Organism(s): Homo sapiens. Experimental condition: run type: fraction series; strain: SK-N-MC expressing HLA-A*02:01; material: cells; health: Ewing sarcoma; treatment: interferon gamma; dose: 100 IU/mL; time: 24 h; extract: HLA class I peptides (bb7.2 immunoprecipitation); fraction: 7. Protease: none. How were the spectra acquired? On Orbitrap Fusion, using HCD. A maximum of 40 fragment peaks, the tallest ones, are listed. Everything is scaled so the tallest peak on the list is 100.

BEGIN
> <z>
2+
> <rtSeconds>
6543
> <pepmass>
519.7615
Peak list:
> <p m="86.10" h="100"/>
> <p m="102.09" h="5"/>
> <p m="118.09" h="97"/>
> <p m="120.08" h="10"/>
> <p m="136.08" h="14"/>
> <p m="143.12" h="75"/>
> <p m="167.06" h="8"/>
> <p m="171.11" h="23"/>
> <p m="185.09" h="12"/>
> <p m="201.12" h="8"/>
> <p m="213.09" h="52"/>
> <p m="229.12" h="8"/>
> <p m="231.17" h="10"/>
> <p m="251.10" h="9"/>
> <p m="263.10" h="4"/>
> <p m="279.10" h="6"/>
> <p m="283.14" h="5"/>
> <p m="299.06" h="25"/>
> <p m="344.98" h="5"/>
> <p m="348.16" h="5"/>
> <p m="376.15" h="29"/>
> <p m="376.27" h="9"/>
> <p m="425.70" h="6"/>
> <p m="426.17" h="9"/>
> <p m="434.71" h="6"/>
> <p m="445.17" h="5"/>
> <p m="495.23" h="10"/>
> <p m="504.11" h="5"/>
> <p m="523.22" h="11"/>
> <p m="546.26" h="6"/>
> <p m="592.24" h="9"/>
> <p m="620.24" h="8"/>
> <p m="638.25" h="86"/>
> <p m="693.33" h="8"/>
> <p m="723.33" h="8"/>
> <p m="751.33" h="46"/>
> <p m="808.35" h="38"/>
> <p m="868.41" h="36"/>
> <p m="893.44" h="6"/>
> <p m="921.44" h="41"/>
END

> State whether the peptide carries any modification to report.
None.

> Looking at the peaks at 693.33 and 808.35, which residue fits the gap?
The difference is 115.02, which corresponds to aspartate (D), residue mass 115.03.

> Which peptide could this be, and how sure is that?
GIPDYFDIV
How sure: 0.99
Alternative assignments: n/a

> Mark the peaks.
86.10 -> imm(L/I) | 118.09 -> y1 | 120.08 -> imm(F) | 136.08 -> imm(Y) | 143.12 -> a2 | 171.11 -> b2 | 185.09 -> internal PD-28 | 201.12 -> internal DI-28 | 213.09 -> internal PD | 229.12 -> internal DI | 231.17 -> y2 | 251.10 -> internal DY-28 | 263.10 -> internal FD | 279.10 -> internal DY | 376.15 -> internal PDY | 426.17 -> internal DYF | 523.22 -> internal PDYF | 546.26 -> b5 | 638.25 -> internal PDYFD | 693.33 -> b6 | 751.33 -> internal PDYFDI | 808.35 -> b7 | 868.41 -> y7 | 893.44 -> a8 | 921.44 -> b8

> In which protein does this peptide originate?
Histone acetyltransferase p300 (EP300, Q09472), residues 1085 to 1093 (shared; other genes: 1).

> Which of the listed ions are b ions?
b2, b5, b6, b7 and b8.

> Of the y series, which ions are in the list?
y1, y2 and y7.

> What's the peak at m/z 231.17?
That peak, m/z 231.17, is y2: the last 2 residues (IV), charge 1+.